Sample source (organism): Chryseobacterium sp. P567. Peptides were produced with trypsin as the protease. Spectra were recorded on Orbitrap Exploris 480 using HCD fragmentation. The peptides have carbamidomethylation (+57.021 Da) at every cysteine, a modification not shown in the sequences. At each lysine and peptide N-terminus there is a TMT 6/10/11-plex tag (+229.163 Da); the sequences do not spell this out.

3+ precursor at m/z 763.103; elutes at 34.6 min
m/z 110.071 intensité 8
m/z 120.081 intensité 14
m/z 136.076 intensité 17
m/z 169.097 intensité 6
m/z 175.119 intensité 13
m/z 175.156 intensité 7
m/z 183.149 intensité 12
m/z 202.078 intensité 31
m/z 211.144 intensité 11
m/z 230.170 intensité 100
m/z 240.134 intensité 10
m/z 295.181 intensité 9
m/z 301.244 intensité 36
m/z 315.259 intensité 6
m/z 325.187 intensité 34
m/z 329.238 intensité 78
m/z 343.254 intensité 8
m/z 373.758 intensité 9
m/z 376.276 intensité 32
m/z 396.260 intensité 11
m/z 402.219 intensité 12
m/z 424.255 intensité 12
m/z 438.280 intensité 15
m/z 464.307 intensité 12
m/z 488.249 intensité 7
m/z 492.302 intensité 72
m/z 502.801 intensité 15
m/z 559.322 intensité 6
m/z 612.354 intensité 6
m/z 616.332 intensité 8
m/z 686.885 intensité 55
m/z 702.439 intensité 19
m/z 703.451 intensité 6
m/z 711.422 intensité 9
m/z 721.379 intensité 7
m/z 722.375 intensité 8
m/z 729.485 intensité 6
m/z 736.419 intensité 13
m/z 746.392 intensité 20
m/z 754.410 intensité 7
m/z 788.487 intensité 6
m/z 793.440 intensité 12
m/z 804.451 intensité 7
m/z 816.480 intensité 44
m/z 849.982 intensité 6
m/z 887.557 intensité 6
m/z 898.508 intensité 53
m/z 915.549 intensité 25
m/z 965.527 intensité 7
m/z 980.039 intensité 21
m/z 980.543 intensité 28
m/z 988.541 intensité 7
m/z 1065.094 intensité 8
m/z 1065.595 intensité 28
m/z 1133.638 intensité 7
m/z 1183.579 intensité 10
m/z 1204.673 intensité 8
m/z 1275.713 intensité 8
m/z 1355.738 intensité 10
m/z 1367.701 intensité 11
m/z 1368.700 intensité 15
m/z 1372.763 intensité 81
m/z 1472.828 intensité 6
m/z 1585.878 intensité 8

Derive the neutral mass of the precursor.
The value is 2286.287 Da, the product of (m/z − 1.00728) and 3.

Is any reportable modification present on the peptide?
No modification to report.

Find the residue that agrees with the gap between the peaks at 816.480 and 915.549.
The two peaks differ by 99.069; this matches valine (V), residue mass 99.068.

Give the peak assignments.
376.28: y1, 373.76: y4²⁺, 438.28: y5²⁺, 502.80: y6²⁺, 1133.64: y7, 1204.67: y8, 1275.71: y9, 1372.76: y10, 686.89: y10²⁺, 736.42: y11²⁺, 1585.88: y12, 793.44: y12²⁺, 849.98: y13²⁺, 898.51: y14²⁺, 980.04: y15²⁺, 329.24: b1, 492.30: b2, 702.44: b4, 816.48: b5, 915.55: b6, 729.49: y4-NH3, 1355.74: y10-NH3, 301.24: a1, 464.31: a2, 788.49: a5, 887.56: a6, 169.10: int. PA, 183.15: int. PL-CO, 211.14: int. PL, 240.13: int. PAA, 325.19: int. PLN, 424.26: int. PLNV, 488.25: int. YPLN, 136.08: imm Y, 230.17: tag ion, 980.54: y15²⁺ M+1

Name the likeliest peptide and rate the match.
VYPLNVPAAEEETLRK (prob. 0.99)

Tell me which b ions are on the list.
b1, b2, b4, b5 and b6.

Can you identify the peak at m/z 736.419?
The m/z 736.419 peak is y11²⁺, meaning the last 11 residues (VPAAEEETLRK), charge 2+.